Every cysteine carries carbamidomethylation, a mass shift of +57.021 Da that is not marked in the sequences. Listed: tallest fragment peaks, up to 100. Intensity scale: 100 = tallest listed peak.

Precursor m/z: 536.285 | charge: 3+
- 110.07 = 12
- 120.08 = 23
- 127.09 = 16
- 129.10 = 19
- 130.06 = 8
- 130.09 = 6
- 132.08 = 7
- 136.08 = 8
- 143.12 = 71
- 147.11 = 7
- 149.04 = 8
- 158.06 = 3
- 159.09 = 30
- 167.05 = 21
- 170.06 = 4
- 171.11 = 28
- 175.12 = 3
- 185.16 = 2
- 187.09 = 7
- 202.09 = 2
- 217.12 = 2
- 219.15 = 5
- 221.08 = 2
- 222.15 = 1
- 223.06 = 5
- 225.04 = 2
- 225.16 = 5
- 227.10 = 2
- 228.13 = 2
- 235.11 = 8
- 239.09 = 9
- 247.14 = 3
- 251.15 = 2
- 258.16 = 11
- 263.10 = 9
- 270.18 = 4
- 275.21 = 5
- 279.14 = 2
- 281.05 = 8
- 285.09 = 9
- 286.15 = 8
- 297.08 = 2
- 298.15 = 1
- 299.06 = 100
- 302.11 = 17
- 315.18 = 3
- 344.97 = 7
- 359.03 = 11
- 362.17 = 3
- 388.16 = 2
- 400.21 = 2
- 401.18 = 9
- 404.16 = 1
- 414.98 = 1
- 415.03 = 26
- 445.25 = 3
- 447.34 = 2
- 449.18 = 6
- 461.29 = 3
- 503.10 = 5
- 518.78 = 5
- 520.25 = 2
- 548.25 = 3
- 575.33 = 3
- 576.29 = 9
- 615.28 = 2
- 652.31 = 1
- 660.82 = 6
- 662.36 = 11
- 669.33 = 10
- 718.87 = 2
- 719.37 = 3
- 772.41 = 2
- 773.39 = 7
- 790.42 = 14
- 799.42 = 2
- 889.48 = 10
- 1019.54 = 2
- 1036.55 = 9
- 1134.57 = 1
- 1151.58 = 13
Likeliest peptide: GLVWDFVQSNWKK (prob. 0.99)
Elemental formula: C77H111N19O19
Calculated monoisotopic mass: 1605.8304 Da
Source protein: Aminopeptidase N (ANPEP, P15144)
Location: 874-886
Matched peaks: 120.08 -> immonium F; 129.10 -> y1-H2O; 130.09 -> y1-NH3; 143.12 -> a2; 147.11 -> y1; 159.09 -> immonium W; 171.11 -> b2; 219.15 -> internal-FV-CO; 228.13 -> internal-VQ; 235.11 -> internal-DF-CO; 247.14 -> internal-FV; 258.16 -> internal-VW-CO; 263.10 -> internal-DF; 270.18 -> b3; 275.21 -> y2; 286.15 -> internal-VW; 302.11 -> internal-WD; 315.18 -> internal-WK; 362.17 -> internal-DFV; 388.16 -> internal-SNW; 401.18 -> internal-VWD; 445.25 -> y7++; 449.18 -> internal-WDF; 461.29 -> y3; 518.78 -> y8++; 548.25 -> internal-VWDF; 575.33 -> y4; 576.29 -> y9++; 660.82 -> y10-NH3++; 662.36 -> y5; 669.33 -> y10++; 718.87 -> y11++; 719.37 -> y11++ isotope; 772.41 -> y6-H2O; 773.39 -> y6-NH3; 790.42 -> y6; 799.42 -> b7-H2O; 889.48 -> y7; 1036.55 -> y8; 1151.58 -> y9

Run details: Organism(s): Homo sapiens. Recorded for this sample: material: urine; clinical group: healthy; extract: protein fraction (ultrafiltration retentate, digested); fraction: fraction 7-9; method: LC-MS/MS, Q Exactive. Fragmentation type: HCD.